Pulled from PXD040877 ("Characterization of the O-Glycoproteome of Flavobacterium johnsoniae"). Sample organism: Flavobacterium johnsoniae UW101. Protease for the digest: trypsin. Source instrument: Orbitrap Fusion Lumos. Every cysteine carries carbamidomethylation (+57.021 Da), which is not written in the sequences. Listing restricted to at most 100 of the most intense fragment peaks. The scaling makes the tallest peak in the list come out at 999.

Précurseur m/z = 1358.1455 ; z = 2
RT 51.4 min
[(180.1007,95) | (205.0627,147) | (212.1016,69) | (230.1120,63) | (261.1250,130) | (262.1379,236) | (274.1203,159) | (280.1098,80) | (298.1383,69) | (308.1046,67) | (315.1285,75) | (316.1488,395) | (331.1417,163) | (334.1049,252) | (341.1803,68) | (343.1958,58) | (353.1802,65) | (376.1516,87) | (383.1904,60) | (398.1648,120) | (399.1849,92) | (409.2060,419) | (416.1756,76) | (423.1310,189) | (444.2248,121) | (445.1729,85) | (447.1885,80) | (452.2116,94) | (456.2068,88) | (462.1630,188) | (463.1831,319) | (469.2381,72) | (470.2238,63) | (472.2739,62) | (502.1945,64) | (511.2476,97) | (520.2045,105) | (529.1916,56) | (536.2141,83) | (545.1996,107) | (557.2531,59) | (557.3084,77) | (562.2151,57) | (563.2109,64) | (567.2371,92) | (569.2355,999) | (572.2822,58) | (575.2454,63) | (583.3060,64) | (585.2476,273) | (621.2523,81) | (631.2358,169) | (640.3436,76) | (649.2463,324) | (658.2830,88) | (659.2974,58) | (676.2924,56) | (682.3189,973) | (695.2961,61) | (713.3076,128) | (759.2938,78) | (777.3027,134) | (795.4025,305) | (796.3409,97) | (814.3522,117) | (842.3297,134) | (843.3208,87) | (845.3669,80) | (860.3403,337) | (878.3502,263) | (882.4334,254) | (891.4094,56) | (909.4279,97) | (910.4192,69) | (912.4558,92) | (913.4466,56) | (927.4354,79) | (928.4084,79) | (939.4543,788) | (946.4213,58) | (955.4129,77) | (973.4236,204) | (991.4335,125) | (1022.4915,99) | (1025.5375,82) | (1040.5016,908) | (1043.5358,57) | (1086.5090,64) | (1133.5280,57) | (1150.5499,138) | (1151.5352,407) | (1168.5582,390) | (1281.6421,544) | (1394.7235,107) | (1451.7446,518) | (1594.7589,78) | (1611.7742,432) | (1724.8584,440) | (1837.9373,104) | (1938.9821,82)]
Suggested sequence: SDLM(+15.99)GEQTILCGLLQTGSILCFDK
Match probability: 99%
Not ruled out: none found
Chemical formula: C115H191N29O40S3 | Calculated monoisotopic mass: 2714.2965 Da | Matched intensity: 82% | Bond coverage: 20 of 23 | Neutral mass: 2714.276 Da | Stretches of unproven order: S1-L3, D23-K24
Peak assignments: 205.0627 -> internal M(+15.99)G | 212.1016 -> internal QT-H2O | 230.1120 -> internal QT | 261.1250 -> internal LM(+15.99) | 262.1379 -> y2 | 274.1203 -> internal LC | 280.1098 -> internal CF-CO | 298.1383 -> b3-H2O | 308.1046 -> internal CF | 315.1285 -> internal GEQ | 316.1488 -> b3 | 331.1417 -> internal LCG | 334.1049 -> internal M(+15.99)GE | 343.1958 -> internal QTI | 376.1516 -> internal DLM(+15.99) | 399.1849 -> b4-CH4SO | 409.2060 -> y3 | 416.1756 -> internal GEQT | 423.1310 -> internal CFD | 444.2248 -> internal ILCG | 445.1729 -> b4-H2O | 447.1885 -> internal LM(+15.99)GE | 456.2068 -> b5-CH4SO | 462.1630 -> internal M(+15.99)GEQ | 463.1831 -> b4 | 502.1945 -> b5-H2O | 520.2045 -> b5 | 536.2141 -> internal LCFD | 569.2355 -> y4 | 585.2476 -> b6-CH4SO | 621.2523 -> a6 | 631.2358 -> b6-H2O | 649.2463 -> b6 | 682.3189 -> y5 | 713.3076 -> b7-CH4SO | 759.2938 -> b7-H2O | 777.3027 -> b7 | 795.4025 -> y6 | 814.3522 -> b8-CH4SO | 860.3403 -> b8-H2O | 878.3502 -> b8 | 882.4334 -> y7 | 927.4354 -> b9-CH4SO | 939.4543 -> y8 | 973.4236 -> b9-H2O | 991.4335 -> b9 | 1022.4915 -> y9-H2O | 1040.5016 -> y9 | 1086.5090 -> b10-H2O | 1150.5499 -> y10-H2O | 1151.5352 -> y10-NH3 | 1168.5582 -> y10 | 1281.6421 -> y11 | 1394.7235 -> y12 | 1451.7446 -> y13 | 1594.7589 -> y14-NH3 | 1611.7742 -> y14 | 1724.8584 -> y15 | 1837.9373 -> y16 | 1938.9821 -> y17